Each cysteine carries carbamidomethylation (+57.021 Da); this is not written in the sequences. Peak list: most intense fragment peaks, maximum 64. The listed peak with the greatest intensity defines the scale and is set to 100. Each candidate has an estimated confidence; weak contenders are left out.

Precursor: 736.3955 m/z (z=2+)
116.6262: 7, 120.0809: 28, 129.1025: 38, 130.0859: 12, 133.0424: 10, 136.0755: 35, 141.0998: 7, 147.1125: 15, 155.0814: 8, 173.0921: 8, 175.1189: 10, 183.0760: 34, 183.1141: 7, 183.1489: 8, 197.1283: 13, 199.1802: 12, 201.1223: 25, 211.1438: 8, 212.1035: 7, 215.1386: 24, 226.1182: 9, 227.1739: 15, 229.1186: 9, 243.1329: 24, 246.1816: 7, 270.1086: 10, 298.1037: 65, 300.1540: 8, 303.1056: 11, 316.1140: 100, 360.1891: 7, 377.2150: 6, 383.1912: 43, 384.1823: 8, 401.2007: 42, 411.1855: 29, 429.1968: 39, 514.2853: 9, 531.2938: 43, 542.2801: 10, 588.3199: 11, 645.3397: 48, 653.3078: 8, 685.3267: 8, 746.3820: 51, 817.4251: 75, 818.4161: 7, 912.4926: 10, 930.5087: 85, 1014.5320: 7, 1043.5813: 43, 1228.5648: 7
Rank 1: EADIILATGGPGMVK 99%
Mods: none
Molecular formula: C64H110N16O21S
Error: +0.8 ppm
Intensity explained: 74%
Bond coverage: 11 of 14
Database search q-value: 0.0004
Observed mass: 1470.776 Da
Order not shown by the fragments: E1-D3, P11-G12
Annotation: 316.1140 [b3]; 930.5087 [y10]; 817.4251 [y9]; 298.1037 [b3-H2O]; 746.3820 [y8]; 645.3397 [y7]; 531.2938 [y5]; 1043.5813 [y11]; 401.2007 [a4]; 429.1968 [b4]; 129.1025 [y1-H2O]; 183.0760 [b2-H2O]; 411.1855 [b4-H2O]; 201.1223 [int DI-CO]; 147.1125 [y1]; 227.1739 [int II]; 130.0859 [y1-NH3]; 199.1802 [int II-CO]; 588.3199 [y6]; 542.2801 [b5]; 912.4926 [y10-H2O]; 514.2853 [a5]; 229.1186 [int DI]; 173.0921 [a2]; 300.1540 [int ADI]; 155.0814 [int GP]; 360.1891 [y3-NH3]; 246.1816 [y2]; 212.1035 [int GGP]; 377.2150 [y3]

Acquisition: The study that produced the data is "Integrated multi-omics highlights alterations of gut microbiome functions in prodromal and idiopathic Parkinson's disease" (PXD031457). Multi-omics study (metagenomics, metatranscriptomics, metabolomics and metaproteomics) of fecal microbiomes from people with Parkinson's disease, people with idiopathic REM sleep behaviour disorder (a prodrome of Parkinson's disease) and healthy controls. These runs are label-free metaproteomics of stool samples, aimed at functional differences of the gut microbiome between the groups. Experimental condition: organism: human gut metagenome; material: feces. Peptides were produced with trypsin as the protease. Acquisition was done on Q Exactive HF.